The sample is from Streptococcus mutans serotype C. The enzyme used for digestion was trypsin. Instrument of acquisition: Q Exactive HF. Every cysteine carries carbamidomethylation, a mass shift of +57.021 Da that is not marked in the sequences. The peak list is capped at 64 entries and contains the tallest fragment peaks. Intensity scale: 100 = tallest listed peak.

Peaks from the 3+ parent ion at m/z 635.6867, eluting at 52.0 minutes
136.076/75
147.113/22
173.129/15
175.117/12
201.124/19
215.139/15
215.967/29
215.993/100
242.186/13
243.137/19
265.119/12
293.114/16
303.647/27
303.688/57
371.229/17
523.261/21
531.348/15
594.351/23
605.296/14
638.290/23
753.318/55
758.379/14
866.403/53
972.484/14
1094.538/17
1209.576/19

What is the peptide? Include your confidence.
LKEIIVSQKLN[+0.9840]DSNFR [99%]

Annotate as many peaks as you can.
753.318 [y6], 866.403 [y7], 638.290 [y5], 523.261 [y4], 1209.576 [y10], 371.229 [b3], 605.296 [y10++], 242.186 [b2], 175.117 [y1]

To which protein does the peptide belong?
Foldase protein PrsA (prsA, Q8CVC6), residues 252 to 267.

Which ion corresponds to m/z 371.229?
The annotation at m/z 371.229 is b3, which stands for the first 3 residues (LKE), charge 1+.